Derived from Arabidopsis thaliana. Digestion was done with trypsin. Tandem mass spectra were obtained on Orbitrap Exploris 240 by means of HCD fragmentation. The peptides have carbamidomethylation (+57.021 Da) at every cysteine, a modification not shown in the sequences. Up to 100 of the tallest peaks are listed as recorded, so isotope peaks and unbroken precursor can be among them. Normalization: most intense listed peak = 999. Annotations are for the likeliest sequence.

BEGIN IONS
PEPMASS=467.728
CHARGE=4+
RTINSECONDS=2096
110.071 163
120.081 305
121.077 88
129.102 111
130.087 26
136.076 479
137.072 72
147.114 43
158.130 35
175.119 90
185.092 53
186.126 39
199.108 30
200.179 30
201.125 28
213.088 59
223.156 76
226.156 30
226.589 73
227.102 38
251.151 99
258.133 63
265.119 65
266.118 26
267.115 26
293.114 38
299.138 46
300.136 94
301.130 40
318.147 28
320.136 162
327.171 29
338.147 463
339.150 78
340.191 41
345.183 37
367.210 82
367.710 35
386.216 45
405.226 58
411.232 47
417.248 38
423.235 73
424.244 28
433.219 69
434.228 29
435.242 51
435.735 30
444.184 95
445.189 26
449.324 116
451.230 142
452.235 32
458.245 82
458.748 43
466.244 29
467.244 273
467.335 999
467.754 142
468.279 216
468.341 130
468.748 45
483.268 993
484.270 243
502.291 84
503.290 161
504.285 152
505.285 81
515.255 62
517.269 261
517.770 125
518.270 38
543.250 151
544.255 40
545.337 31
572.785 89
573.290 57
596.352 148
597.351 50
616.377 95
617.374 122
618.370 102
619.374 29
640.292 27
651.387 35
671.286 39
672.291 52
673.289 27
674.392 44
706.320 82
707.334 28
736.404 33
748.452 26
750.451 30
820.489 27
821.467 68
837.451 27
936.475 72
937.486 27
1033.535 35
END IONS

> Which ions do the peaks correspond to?
175.119: y1; 417.248: y3; 545.337: y4; 674.392: y5; 821.467: y6; 411.232: y6^2; 936.475: y7; 1033.535: y8; 517.269: y8^2; 345.183: y8^3; 444.184: b4; 543.250: b5; 706.320: b6; 572.785: y9-H2O^2; 515.255: a5; 120.081: imm(F); 136.076: imm(Y); 445.189: b4+i; 517.770: y8^2+i; 518.270: y8^2+2i; 544.255: b5+i; 573.290: y9-H2O^2+i; 937.486: y7+i

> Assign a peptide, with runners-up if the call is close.
N(+0.98)RDGVYEPDFEKLER
Confidence: very strong, 98%

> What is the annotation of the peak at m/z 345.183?
m/z 345.183 = y8^3; the last 8 residues (PDFEKLER), charge 3+.

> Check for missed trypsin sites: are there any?
2, located after R2 and K12.